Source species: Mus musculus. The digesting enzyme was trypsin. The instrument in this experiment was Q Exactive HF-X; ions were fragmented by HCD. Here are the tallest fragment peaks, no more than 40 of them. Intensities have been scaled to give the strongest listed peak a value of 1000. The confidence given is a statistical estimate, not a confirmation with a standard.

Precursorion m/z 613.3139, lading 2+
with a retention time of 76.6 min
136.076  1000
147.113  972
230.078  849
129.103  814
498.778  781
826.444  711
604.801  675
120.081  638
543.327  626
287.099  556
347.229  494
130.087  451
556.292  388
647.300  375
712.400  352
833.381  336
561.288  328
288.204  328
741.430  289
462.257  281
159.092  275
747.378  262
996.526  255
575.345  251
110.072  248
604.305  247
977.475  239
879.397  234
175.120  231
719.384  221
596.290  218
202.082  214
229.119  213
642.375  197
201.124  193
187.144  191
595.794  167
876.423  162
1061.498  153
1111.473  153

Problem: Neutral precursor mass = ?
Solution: First m/z − 1.00728, then × 2: 1224.613 Da.

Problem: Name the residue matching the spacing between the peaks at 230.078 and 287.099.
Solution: Difference 57.021, in line with glycine (G) (residue mass 57.021).

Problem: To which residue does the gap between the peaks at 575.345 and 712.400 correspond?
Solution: Taking the difference yields 137.055, in agreement with histidine (H), residue mass 137.059.

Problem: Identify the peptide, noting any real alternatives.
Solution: NDGLNHLDSLK
Chance of being right: 99%

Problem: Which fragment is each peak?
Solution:
mz,ion
147.113,y1
230.078,b2
129.103,y1-H2O
498.778,y9 2+
826.444,y7
604.801,precursor-NH3 2+
287.099,b3
347.229,y3
130.087,y1-NH3
556.292,y10 2+
712.400,y6
462.257,y4
575.345,y5
110.072,imm. H
604.305,precursor-H2O 2+
879.397,b8
202.082,a2
229.119,internal-LD
201.124,internal-SL
1061.498,b10-H2O

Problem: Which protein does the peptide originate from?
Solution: Hemoglobin subunit beta-1 (Hbb-b1, P02088), residues 73 to 83 (not unique: other genes encoding it, 2).